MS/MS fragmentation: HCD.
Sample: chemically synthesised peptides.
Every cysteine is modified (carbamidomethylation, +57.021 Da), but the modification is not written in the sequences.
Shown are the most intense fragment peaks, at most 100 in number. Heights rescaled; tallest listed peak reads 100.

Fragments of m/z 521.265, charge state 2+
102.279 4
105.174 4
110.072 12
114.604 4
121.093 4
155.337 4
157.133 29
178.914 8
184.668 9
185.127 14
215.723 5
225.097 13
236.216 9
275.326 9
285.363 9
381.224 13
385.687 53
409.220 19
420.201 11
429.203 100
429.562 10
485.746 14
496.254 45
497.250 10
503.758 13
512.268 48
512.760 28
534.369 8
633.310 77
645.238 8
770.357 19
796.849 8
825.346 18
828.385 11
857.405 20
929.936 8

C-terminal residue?
That is arginine (R).

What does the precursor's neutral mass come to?
1040.515 Da, from (m/z − 1.00728) × 2.

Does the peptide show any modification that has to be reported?
No reportable modification.

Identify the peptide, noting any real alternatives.
1. ALSHHSSFR [confident]

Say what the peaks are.
* 110.072 = imm H
* 157.133 = a(2)
* 185.127 = b(2)
* 225.097 = int. SH
* 381.224 = a(4)
* 385.687 = y(6)(2+)
* 409.220 = b(4)
* 420.201 = y(7)-H2O(2+)
* 429.203 = y(7)(2+)
* 485.746 = y(8)(2+)
* 496.254 = y(4)
* 512.268 = precursor-H2O(2+)
* 512.760 = precursor-NH3(2+)
* 633.310 = b(6)
* 770.357 = y(6)
* 857.405 = y(7)

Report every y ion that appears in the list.
y4, y6, y7 and y8.

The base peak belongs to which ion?
That peak, m/z 429.203, is y(7)(2+): the last 7 residues (SHHSSFR), charge 2+.